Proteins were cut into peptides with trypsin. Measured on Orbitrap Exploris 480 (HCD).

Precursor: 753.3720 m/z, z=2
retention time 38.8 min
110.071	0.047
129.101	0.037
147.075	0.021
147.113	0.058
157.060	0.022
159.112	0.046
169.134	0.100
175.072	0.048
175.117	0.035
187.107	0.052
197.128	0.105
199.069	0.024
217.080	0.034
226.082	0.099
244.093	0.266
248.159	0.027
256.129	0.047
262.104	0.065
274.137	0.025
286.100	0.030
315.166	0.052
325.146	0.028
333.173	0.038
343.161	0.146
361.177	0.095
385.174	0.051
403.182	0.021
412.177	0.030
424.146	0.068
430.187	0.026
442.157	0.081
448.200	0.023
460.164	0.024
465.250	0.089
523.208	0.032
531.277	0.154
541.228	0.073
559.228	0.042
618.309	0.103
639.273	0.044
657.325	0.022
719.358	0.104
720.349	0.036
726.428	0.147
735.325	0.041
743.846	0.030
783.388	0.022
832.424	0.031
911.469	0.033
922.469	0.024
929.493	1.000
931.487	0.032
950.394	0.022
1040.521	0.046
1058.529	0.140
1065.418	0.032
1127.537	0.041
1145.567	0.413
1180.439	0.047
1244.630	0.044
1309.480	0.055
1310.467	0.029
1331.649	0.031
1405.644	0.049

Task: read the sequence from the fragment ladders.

The uncharged mass of the precursor at m/z 753.3720 (2+) is 1504.729 Da.

The y-ion series, read from the C-terminus, with a start of 19.018 (water plus a proton):
y1 147.113: +128.095 = K
y ion 531.277: +384.164 = an open gap
y ion 618.309: +87.032 = S
y ion 719.358: +101.049 = T
y ion 929.493: +210.135 = maybe L/I + P; order not shown
y ion 1058.529: +129.036 = E
y ion 1145.567: +87.038 = S
y ion 1244.630: +99.063 = V
y ion 1331.649: +87.019 = S
Beyond the last y ion, up to the whole peptide (MH+): 174.09 = an open gap

Reading the b ions from the N-terminus, with a proton (1.007) as the start:
b2 175.072: +174.065 = a gap consistent with S + S
b3 262.104: +87.032 = S
b4 361.177: +99.073 = V
b5 448.200: +87.023 = S

That gives <gap 174.065>SVSE<gap 210.135>TS<gap 384.164>K; these steps do not settle the rest.

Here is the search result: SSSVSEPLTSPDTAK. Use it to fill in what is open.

The gap of 174.065 is SS, calculated 174.064.
The gap of 210.135 is PL, calculated 210.137.
The gap of 384.164 is PDTA, calculated 384.164.
Whole peptide: calculated 1504.726 Da, measured 1504.729.

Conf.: confident, 99%
Annotated peaks: [(129.101, "y1-H2O"), (147.075, "a2"), (147.113, "y1"), (157.060, "b2-H2O"), (159.112, "int(SV-CO)"), (175.072, "b2"), (187.107, "int(SV)"), (199.069, "int(SE-H2O)"), (217.080, "int(SE)"), (244.093, "b3-H2O"), (256.129, "int(SSV-H2O)"), (262.104, "b3"), (274.137, "int(SSV)"), (343.161, "b4-H2O"), (361.177, "b4"), (385.174, "int(PDTA)"), (403.182, "int(SVSE)"), (430.187, "b5-H2O"), (448.200, "b5"), (465.250, "y9^2"), (531.277, "y5"), (559.228, "b6-H2O"), (618.309, "y6"), (657.325, "y13-H2O^2"), (719.358, "y7"), (911.469, "y9-H2O"), (929.493, "y9"), (1040.521, "y10-H2O"), (1058.529, "y10"), (1145.567, "y11"), (1244.630, "y12"), (1331.649, "y13")]